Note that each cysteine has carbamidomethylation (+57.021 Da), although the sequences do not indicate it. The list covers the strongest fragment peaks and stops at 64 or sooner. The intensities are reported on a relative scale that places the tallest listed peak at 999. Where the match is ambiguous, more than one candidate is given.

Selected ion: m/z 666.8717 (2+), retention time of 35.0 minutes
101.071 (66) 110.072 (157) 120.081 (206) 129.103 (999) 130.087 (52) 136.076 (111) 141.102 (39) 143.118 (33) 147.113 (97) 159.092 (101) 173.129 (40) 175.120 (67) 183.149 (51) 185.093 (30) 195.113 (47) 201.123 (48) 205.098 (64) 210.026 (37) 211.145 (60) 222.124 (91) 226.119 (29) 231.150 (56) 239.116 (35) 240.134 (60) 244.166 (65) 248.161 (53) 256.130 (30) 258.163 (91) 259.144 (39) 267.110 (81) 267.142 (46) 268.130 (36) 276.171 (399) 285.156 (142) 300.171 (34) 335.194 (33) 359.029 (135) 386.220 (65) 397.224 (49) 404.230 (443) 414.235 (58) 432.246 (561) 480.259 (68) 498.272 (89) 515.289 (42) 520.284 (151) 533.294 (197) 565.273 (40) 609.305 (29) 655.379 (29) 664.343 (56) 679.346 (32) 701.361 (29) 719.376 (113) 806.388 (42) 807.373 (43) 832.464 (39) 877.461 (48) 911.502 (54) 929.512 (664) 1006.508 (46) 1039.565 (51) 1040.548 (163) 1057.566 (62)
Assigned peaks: 147.113 y1 +K, 248.161 y2 +T, 335.194 y3 +S, 432.246 y4 +P, 533.294 y5 +T, 719.376 y6 +W, 832.464 y7 +L, 929.512 y8 +P, 1057.566 y9 +Q, 276.171 b2 +FK, 404.230 b3 +Q, 129.103 y1-H2O, 130.087 y1-NH3, 414.235 y4-H2O, 515.289 y5-H2O, 701.361 y6-H2O, 911.502 y8-H2O, 1039.565 y9-H2O, 1040.548 y9-NH3, 520.284 y9-H2O++, 258.163 b2-H2O, 259.144 b2-NH3, 386.220 b3-H2O, 183.149 PL-CO internal, 185.093 PS internal, 211.145 PL internal, 226.119 QP internal, 300.171 LW internal, 397.224 PLW internal, 498.272 PLWT internal, 101.071 immonium Q, 120.081 immonium F, 159.092 immonium W
Matches: {"FKQPLWTPSTK": "99%"}
Molecular formula: C64H97N15O16
Monoisotopic mass: 1331.7238 Da
Intensity explained: 74%
Bonds covered: 9 of 10
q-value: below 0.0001
Protein: Phosphoribosylaminoimidazole-succinocarboxamide synthase (FUG_LOCUS392028, A0A2H3GG72)
Protein positions: 149-159
Protein's organism: Gibberella zeae
Neutral mass: 1331.729 Da
Order not fixed by the main ion series: F1-K2

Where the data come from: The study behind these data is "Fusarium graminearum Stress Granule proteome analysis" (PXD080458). The sample was obtained from Fusarium graminearum. Sample details: extract: stress granule-enriched fraction. The proteins had been digested by trypsin. Acquisition instrument: Q Exactive.